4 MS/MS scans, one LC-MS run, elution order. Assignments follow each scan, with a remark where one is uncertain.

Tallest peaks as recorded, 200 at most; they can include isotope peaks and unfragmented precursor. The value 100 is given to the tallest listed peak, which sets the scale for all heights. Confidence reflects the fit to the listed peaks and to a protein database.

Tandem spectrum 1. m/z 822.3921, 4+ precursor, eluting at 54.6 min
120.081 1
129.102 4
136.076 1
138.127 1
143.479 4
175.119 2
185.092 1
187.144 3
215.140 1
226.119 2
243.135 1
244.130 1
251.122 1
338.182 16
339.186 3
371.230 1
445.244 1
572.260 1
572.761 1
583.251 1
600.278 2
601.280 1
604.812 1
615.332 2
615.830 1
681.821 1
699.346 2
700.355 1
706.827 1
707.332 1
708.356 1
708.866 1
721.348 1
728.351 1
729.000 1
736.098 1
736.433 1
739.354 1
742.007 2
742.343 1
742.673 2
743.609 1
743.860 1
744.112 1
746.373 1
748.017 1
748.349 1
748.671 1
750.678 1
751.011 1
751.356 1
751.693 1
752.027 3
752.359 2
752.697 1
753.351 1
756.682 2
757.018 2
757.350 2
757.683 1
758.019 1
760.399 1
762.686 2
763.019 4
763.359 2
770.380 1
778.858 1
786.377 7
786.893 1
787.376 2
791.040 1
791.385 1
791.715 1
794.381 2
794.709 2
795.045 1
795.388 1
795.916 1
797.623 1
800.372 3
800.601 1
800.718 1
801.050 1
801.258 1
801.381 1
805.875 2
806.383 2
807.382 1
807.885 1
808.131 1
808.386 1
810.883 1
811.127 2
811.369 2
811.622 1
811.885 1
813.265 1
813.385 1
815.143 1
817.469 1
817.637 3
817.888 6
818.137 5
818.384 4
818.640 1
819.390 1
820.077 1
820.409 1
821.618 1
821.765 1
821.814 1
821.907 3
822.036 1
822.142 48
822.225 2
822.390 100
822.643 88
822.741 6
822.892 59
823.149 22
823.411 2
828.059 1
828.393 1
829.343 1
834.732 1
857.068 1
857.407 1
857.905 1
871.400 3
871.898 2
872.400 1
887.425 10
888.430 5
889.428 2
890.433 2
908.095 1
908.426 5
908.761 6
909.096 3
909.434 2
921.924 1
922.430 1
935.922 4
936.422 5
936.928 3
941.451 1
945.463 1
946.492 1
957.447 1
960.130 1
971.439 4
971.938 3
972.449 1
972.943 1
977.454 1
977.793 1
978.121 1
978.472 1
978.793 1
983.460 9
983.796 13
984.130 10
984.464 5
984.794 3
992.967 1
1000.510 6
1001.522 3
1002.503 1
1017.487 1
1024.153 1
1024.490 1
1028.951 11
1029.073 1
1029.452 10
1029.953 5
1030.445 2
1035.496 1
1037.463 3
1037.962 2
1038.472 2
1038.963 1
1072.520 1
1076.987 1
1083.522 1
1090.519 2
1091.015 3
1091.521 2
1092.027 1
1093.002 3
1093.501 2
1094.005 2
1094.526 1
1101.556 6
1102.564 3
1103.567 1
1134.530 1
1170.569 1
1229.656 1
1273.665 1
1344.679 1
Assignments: {"175.119": "y1 +R", "338.182": "y2 +Y", "600.278": "y4 +FD", "699.346": "y5 +V", "786.377": "y6 +S", "887.425": "y7 +T", "1000.510": "y8 +L", "1101.556": "y9 +T", "1229.656": "y10 +K", "615.332": "y10²⁺", "1344.679": "y11 +D", "708.356": "y12²⁺ +A", "791.385": "y21³⁺", "185.092": "b2 +(ac)-AA", "763.019": "b21³⁺", "583.251": "y4-NH3", "806.383": "prec-CH4SO⁴⁺", "817.888": "prec-H2O⁴⁺", "818.137": "prec-NH3⁴⁺", "822.390": "prec⁴⁺", "120.081": "imm F", "136.076": "imm Y", "339.186": "y2 13C", "601.280": "y4 13C", "615.830": "y10²⁺ 13C", "700.355": "y5 13C", "763.359": "b21³⁺ 13C", "787.376": "y6 13C", "791.715": "y21³⁺ 13C", "818.384": "prec-NH3⁴⁺ 13C", "818.640": "prec-NH3⁴⁺ 13C2", "822.643": "prec⁴⁺ 13C", "822.892": "prec⁴⁺ 13C2", "823.149": "prec⁴⁺ 13C3", "888.430": "y7 13C", "889.428": "y7 13C2", "890.433": "y7 13C3", "1001.522": "y8 13C", "1102.564": "y9 13C", "1103.567": "y9 13C2"}
Candidates:
#1 (ac)-AADDRNETGRPATPTM(ox)EADKTLTSVFDYR	very weak, 35%
#2 something unlisted	moderate, 65%

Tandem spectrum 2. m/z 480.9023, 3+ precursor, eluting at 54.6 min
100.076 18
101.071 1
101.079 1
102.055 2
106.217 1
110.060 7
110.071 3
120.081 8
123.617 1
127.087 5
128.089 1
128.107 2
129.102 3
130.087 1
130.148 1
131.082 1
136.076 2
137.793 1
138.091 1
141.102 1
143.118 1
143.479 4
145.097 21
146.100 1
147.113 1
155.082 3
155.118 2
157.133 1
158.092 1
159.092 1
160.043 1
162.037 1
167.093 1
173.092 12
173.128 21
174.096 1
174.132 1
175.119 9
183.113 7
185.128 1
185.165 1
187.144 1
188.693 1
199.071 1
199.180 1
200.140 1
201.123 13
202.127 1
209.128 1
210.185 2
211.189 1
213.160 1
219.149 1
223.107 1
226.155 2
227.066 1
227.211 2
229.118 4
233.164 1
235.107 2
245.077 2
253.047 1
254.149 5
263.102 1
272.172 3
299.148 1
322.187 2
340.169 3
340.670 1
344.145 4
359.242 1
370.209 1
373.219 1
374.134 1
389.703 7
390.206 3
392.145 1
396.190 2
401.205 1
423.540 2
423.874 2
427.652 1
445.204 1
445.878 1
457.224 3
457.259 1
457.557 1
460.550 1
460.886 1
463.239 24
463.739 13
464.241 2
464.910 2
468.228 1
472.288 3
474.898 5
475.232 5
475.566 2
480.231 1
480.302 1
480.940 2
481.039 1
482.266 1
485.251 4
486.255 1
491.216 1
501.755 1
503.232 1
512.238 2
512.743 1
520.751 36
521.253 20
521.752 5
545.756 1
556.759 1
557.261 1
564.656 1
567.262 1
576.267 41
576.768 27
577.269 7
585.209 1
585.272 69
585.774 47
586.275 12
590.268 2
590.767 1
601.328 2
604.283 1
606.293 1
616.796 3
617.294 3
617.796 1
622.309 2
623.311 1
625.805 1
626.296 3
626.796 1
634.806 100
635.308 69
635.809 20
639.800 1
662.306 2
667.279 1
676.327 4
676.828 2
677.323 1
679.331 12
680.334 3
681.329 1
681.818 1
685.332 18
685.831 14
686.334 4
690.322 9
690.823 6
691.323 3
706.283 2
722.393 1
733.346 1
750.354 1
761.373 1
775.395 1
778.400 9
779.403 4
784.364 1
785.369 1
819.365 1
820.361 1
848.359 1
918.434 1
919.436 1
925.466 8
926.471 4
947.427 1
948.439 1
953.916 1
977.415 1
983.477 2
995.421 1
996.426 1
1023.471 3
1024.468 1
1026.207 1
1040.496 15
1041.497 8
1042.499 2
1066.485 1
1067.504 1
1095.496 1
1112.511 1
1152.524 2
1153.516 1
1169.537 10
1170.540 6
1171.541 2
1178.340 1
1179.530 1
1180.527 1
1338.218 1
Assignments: {"175.119": "y1 +R", "322.187": "y2 +F", "485.251": "y3 +Y", "679.331": "y4 +H(cam)", "340.169": "y4²⁺", "778.400": "y5 +V", "389.703": "y5²⁺", "925.466": "y6 +F", "463.239": "y6²⁺", "1040.496": "y7 +D", "520.751": "y7²⁺", "1169.537": "y8 +E", "585.272": "y8²⁺", "634.806": "y9²⁺ +V", "423.540": "y9³⁺", "685.332": "y10²⁺ +T", "457.224": "y10³⁺", "173.092": "b2 +AT", "401.205": "b4 +VE", "158.092": "y1-NH3", "468.228": "y3-NH3", "662.306": "y4-NH3", "761.373": "y5-NH3", "1023.471": "y7-NH3", "512.238": "y7-NH3²⁺", "576.267": "y8-H2O²⁺", "625.805": "y9-H2O²⁺", "626.296": "y9-NH3²⁺", "676.327": "y10-H2O²⁺", "155.082": "b2-H2O", "254.149": "b3-H2O", "145.097": "a2", "474.898": "prec-H2O³⁺", "173.128": "internal TV-CO", "183.113": "internal TV-H2O", "201.123": "internal TV", "227.066": "internal ED-H2O", "229.118": "internal VE", "235.107": "internal DF-CO", "245.077": "internal ED", "263.102": "internal DF", "344.145": "internal VED", "374.134": "internal EDF-H2O", "392.145": "internal EDF", "491.216": "internal VEDF", "604.283": "internal FVH(cam)Y", "102.055": "imm E", "110.071": "imm H", "120.081": "imm F", "136.076": "imm Y", "146.100": "a2 13C", "174.096": "b2 13C", "174.132": "internal TV-CO 13C", "202.127": "internal TV 13C", "340.670": "y4²⁺ 13C", "390.206": "y5²⁺ 13C", "423.874": "y9³⁺ 13C", "457.557": "y10³⁺ 13C", "463.739": "y6²⁺ 13C", "464.241": "y6²⁺ 13C2", "475.232": "prec-H2O³⁺ 13C", "475.566": "prec-H2O³⁺ 13C2", "486.255": "y3 13C", "512.743": "y7-NH3²⁺ 13C", "521.253": "y7²⁺ 13C", "521.752": "y7²⁺ 13C2", "576.768": "y8-H2O²⁺ 13C", "577.269": "y8-H2O²⁺ 13C2", "585.774": "y8²⁺ 13C", "586.275": "y8²⁺ 13C2", "626.796": "y9-NH3²⁺ 13C", "635.308": "y9²⁺ 13C", "635.809": "y9²⁺ 13C2", "676.828": "y10-H2O²⁺ 13C", "680.334": "y4 13C", "685.831": "y10²⁺ 13C", "686.334": "y10²⁺ 13C2", "779.403": "y5 13C", "926.471": "y6 13C", "1024.468": "y7-NH3 13C", "1041.497": "y7 13C", "1042.499": "y7 13C2", "1170.540": "y8 13C", "1171.541": "y8 13C2"}
Candidates:
#1 ATVEDFVH(cam)YFR	strong, 90%

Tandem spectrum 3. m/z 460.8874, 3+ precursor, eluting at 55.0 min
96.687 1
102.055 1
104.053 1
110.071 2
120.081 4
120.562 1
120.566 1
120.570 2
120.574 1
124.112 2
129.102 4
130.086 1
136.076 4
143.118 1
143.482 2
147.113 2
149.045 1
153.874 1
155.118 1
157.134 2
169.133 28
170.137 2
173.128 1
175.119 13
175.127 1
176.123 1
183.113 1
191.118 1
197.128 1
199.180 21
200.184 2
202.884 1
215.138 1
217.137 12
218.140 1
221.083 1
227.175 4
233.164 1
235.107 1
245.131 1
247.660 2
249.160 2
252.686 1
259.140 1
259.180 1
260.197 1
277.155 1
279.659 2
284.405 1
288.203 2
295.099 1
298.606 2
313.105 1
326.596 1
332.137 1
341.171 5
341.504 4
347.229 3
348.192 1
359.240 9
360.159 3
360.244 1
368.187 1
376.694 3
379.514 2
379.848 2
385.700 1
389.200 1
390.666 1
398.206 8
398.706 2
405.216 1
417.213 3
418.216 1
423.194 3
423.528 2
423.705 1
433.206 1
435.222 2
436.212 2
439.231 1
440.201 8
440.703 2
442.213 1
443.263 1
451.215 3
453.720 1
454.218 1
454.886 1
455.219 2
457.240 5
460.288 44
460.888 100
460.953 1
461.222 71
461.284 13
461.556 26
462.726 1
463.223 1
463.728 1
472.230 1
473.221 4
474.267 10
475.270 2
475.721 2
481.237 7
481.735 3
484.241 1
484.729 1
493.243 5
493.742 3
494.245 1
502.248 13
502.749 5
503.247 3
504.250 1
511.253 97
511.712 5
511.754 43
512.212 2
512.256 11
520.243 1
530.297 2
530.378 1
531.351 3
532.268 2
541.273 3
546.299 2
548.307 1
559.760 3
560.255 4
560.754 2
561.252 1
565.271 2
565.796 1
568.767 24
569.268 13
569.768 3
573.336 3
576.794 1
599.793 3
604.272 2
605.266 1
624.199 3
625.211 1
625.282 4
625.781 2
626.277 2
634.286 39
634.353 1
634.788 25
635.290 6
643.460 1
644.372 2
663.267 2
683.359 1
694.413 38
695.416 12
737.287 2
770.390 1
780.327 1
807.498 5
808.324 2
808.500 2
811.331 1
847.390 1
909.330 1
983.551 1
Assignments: {"175.119": "y1 +R", "288.203": "y2 +L", "359.240": "y3 +A", "474.267": "y4 +D", "573.336": "y5 +V", "644.372": "y6 +A", "462.726": "y8²⁺ +E(ca)L", "511.253": "y9²⁺ +P", "341.171": "y9³⁺", "568.767": "y10²⁺ +D", "379.514": "y10³⁺", "634.286": "y11²⁺ +M", "423.194": "y11³⁺", "245.131": "b2 +LM", "360.159": "b3 +D", "624.199": "b5 +PE(ca)", "737.287": "b6 +L", "808.324": "b7 +A", "457.240": "y4-NH3", "453.720": "y8-H2O²⁺", "502.248": "y9-H2O²⁺", "559.760": "y10-H2O²⁺", "560.255": "y10-NH3²⁺", "625.282": "y11-H2O²⁺", "217.137": "a2", "780.327": "a7", "454.886": "prec-H2O³⁺", "460.888": "prec³⁺", "663.267": "internal PE(ca)LAVD", "104.053": "imm M", "176.123": "y1 13C", "218.140": "a2 13C", "341.504": "y9³⁺ 13C", "360.244": "y3 13C", "379.848": "y10³⁺ 13C", "423.528": "y11³⁺ 13C", "454.218": "y8-H2O²⁺ 13C", "461.222": "prec³⁺ 13C", "461.556": "prec³⁺ 13C2", "463.223": "y8²⁺ 13C", "463.728": "y8²⁺ 13C2", "475.270": "y4 13C", "502.749": "y9-H2O²⁺ 13C", "503.247": "y9-H2O²⁺ 13C2", "511.754": "y9²⁺ 13C", "512.256": "y9²⁺ 13C2", "560.754": "y10-NH3²⁺ 13C", "561.252": "y10-NH3²⁺ 13C2", "569.268": "y10²⁺ 13C", "569.768": "y10²⁺ 13C2", "625.781": "y11-H2O²⁺ 13C", "626.277": "y11-H2O²⁺ 13C2", "634.788": "y11²⁺ 13C", "635.290": "y11²⁺ 13C2"}
Candidates:
#1 LMDPELAVDALR + a calcium ion in place of two protons (+37.947 Da) (site open)	strong, 90%

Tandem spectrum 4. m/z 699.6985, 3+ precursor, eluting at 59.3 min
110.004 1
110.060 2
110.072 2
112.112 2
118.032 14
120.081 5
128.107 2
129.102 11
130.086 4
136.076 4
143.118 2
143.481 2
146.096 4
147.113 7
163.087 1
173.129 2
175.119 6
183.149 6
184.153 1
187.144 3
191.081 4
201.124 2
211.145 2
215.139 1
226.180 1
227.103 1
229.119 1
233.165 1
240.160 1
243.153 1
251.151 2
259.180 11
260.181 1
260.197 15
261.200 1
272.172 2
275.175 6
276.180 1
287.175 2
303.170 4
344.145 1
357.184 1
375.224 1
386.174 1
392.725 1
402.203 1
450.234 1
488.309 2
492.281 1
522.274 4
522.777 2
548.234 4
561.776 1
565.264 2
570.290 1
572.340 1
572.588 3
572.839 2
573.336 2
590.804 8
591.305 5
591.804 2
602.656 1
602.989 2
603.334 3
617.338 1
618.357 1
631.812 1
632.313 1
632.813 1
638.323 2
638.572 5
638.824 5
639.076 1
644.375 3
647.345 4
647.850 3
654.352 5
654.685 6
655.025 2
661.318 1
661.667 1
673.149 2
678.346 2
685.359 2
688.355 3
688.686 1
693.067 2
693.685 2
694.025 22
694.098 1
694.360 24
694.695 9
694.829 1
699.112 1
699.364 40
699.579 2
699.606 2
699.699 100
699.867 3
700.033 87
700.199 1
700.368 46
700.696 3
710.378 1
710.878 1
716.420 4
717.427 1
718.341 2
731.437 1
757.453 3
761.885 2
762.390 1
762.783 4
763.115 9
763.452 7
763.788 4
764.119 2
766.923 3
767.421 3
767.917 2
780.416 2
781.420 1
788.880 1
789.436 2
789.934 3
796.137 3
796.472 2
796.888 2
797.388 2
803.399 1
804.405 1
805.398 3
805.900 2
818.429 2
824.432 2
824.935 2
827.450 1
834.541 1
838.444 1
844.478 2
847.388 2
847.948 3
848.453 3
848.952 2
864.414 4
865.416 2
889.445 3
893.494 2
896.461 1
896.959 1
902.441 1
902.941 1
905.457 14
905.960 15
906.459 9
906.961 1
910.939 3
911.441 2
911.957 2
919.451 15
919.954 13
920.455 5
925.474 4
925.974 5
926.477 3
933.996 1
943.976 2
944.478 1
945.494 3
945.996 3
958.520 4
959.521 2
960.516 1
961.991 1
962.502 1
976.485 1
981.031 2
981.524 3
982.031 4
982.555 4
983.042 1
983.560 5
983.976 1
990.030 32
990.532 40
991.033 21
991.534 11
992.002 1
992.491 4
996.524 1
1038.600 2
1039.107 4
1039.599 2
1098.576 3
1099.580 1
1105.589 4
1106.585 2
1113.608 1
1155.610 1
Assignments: {"147.113": "y1 +K", "260.197": "y2 +L", "375.224": "y3 +D", "488.309": "y4 +L", "603.334": "y5 +D", "716.420": "y6 +L", "844.478": "y7 +Q", "958.520": "y8 +N", "1105.589": "y9 +F", "710.378": "y12²⁺ +GEK", "766.923": "y13²⁺ +L", "824.432": "y14²⁺ +D", "450.234": "b4", "565.264": "b5 +D", "678.346": "b6 +L", "864.414": "b8 +GE", "570.290": "b10²⁺ +KF", "805.398": "b14²⁺", "919.451": "b16²⁺ +LD", "129.102": "y1-H2O", "130.086": "y1-NH3", "827.450": "y7-NH3", "976.485": "y17-NH3²⁺", "548.234": "b5-NH3", "661.318": "b6-NH3", "718.341": "b7-NH3", "847.388": "b8-NH3", "561.776": "b10-NH3²⁺", "796.888": "b14-NH3²⁺", "910.939": "b16-NH3²⁺", "694.025": "prec-NH3³⁺", "699.699": "prec³⁺", "344.145": "internal DLD", "120.081": "imm F", "261.200": "y2 13C", "694.360": "prec-NH3³⁺ 13C", "694.695": "prec-NH3³⁺ 13C2", "700.033": "prec³⁺ 13C", "700.368": "prec³⁺ 13C2", "700.696": "prec³⁺ 13C3", "710.878": "y12²⁺ 13C", "717.427": "y6 13C", "767.421": "y13²⁺ 13C", "767.917": "y13²⁺ 13C2", "797.388": "b14-NH3²⁺ 13C", "805.900": "b14²⁺ 13C", "824.935": "y14²⁺ 13C", "865.416": "b8 13C", "911.441": "b16-NH3²⁺ 13C", "919.954": "b16²⁺ 13C", "920.455": "b16²⁺ 13C2", "959.521": "y8 13C", "960.516": "y8 13C2", "1106.585": "y9 13C"}
Candidates:
#1 KGIEDLGEKFNQLDLDLK plus a sodium ion in place of a proton (+21.982 Da), site not determined	strong, 90%

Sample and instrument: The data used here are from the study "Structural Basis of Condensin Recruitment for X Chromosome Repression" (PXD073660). This one is from Caenorhabditis elegans. Recorded for this sample: treatment: BS3 cross-linking; dose: 0.5 mM BS3; extract: in-gel trypsin digest of cross-linked bands. The peptides result from digestion with trypsin. The mass spectrometer was Orbitrap Ascend.